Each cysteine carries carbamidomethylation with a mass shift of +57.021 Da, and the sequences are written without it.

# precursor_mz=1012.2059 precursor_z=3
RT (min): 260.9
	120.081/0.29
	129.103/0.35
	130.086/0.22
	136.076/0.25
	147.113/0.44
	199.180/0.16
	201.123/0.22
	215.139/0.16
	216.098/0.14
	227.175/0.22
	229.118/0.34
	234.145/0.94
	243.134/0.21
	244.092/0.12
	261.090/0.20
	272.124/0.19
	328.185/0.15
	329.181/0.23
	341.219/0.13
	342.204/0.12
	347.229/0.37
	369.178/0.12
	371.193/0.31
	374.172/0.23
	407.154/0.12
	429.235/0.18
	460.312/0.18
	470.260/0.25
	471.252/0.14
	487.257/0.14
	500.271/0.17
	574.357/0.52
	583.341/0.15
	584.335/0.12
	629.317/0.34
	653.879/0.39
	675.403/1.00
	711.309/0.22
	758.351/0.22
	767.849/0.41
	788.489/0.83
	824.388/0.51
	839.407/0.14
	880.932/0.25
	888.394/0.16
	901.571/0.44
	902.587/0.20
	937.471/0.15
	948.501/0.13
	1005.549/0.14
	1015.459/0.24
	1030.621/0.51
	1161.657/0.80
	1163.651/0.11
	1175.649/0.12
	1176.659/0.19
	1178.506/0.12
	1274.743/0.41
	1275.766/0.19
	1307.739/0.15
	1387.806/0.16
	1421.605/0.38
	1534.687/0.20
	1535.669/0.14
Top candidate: IDVTAEEEQYQDLLLIMELLTNLLSK (near certain, 99%)
Mods: none; Molecular formula: C135H224N30O46S; Precursor error: +4.2 ppm; Explained intensity: 72%; Cleavages seen: 22 of 25; Taxon: Homo sapiens; Neutral mass: 3033.596 Da
Assignments: 129.10 is y1-H2O+, 130.09 is y1-NH3+, 136.08 is imm(Y), 147.11 is y1+, 199.18 is int LL-CO, 201.12 is a2+, 215.14 is int LT, 216.10 is int TN, 227.18 is int LL, 229.12 is b2+, 234.15 is y2+, 243.13 is int EL, 244.09 is int QD, 261.09 is int ME, 328.19 is b3+, 329.18 is int LTN, 341.22 is int NLL, 342.20 is int DLL, 347.23 is y3+, 374.17 is int IME, 407.15 is int YQD, 429.24 is b4+, 460.31 is y4+, 470.26 is int QDLL, 487.26 is int LIME, 500.27 is b5+, 574.36 is y5+, 629.32 is b6+, 675.40 is y6+, 758.35 is b7+, 788.49 is y7+, 901.57 is y8+, 1015.46 is b9+, 1030.62 is y9+, 1161.66 is y10+, 1178.51 is b10+, 1274.74 is y11+, 1387.81 is y12+, 1421.61 is b12+, 1534.69 is b13+

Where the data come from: Sample species: Homo sapiens. Recorded for this sample: material: cell line; strain: KURAMOCHI. The digesting enzyme was trypsin. Precursor fragmentation: HCD.